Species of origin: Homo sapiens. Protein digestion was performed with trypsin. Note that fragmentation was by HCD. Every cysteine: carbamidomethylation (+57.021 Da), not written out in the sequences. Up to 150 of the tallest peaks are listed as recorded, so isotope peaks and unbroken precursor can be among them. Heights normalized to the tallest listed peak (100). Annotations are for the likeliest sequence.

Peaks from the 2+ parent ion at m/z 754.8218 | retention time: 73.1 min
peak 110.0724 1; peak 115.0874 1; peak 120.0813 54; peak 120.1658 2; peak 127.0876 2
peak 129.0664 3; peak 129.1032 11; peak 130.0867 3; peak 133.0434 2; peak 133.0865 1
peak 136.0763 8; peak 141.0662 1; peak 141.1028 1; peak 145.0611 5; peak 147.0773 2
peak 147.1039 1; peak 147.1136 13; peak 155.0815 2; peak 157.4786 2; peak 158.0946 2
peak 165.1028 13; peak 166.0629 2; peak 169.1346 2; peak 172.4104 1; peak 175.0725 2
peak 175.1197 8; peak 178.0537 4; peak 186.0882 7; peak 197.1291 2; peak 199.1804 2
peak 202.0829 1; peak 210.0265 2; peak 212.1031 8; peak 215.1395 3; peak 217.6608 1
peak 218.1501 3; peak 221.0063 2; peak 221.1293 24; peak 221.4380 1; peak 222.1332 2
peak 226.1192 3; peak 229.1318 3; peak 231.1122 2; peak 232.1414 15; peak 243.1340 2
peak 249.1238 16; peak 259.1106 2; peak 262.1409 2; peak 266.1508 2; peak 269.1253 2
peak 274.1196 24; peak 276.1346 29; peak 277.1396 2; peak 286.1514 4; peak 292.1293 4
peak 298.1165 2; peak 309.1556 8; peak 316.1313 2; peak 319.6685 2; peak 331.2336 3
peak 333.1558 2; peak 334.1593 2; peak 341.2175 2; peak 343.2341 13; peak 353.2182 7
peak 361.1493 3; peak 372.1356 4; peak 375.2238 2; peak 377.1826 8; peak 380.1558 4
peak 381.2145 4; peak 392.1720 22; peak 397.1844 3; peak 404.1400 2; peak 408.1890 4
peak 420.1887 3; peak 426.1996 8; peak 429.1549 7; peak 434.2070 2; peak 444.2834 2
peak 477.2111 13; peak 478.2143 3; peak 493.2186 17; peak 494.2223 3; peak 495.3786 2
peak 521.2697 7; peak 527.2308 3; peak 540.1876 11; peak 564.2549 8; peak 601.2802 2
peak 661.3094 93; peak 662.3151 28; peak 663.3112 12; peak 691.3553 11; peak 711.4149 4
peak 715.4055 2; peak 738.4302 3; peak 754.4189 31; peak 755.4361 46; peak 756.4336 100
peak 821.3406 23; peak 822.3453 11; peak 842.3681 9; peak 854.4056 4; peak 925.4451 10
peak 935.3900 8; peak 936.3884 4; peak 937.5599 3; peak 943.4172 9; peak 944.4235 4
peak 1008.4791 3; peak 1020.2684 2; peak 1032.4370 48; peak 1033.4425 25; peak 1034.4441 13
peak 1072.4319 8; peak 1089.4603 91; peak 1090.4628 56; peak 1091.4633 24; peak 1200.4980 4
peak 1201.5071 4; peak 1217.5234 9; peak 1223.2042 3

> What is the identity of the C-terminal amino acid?
The residue is arginine (R).

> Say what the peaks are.
175.1197  y1
232.1414  y2
392.1720  y3
493.2186  y4
564.2549  y5
661.3094  y6
821.3406  y7
935.3900  y8
1032.4370  y9
1089.4603  y10
1217.5234  y11
145.0611  b1
292.1293  b2
420.1887  b3
477.2111  b4
158.0946  y1-NH3
1072.4319  y10-NH3
1200.4980  y11-NH3
274.1196  b2-H2O
127.0876  GP-CO internal
155.0815  GP internal
186.0882  QG internal
212.1031  PN internal
269.1253  GPN internal
276.1346  FQ internal
333.1558  FQG internal
372.1356  PNC internal
397.1844  QGPN internal
429.1549  GPNC internal
120.0813  imm F
133.0434  imm C(cam)
277.1396  FQ internal M+1
478.2143  b4 M+1
494.2223  y4 M+1
662.3151  y6 M+1
822.3453  y7 M+1
936.3884  y8 M+1
1033.4425  y9 M+1
1034.4441  y9 M+2
1090.4628  y10 M+1
1091.4633  y10 M+2
1201.5071  y11-NH3 M+1

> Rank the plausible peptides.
{"(+43.01)-TFQGPNCPATCGR": "99%"}

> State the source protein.
Angio-associated migratory cell protein (AAMP, Q13685), residues 210 to 222.

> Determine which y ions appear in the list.
y1, y2, y3, y4, y5, y6, y7, y8, y9, y10 and y11.

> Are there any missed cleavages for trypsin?
Count: 0.